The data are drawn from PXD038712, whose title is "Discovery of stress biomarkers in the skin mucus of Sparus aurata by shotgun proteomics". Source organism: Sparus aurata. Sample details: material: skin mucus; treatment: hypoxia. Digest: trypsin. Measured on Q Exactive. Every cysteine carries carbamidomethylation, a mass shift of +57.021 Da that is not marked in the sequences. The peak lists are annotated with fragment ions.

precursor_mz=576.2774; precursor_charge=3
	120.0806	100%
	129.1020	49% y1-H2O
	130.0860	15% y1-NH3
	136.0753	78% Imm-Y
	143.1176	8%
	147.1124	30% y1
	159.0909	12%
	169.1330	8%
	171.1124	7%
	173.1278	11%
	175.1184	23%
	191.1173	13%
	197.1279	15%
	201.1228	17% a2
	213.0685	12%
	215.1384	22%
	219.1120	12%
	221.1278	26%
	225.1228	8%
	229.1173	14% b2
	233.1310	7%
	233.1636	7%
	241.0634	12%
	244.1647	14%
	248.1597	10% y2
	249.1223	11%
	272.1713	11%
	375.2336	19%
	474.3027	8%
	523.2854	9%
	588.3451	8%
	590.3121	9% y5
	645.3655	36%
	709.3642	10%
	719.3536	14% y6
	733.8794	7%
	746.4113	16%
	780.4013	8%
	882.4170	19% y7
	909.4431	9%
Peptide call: VEVDMTGLYENDLTK (prob. 90%)
Modifications: none
Chemical formula: C74H119N17O28S
Precursor error: -1.6 ppm
Explained intensity: 35%
Protein's organism: Sparus aurata
Order taken from the database: V1-E2, V3-L8, N11-L13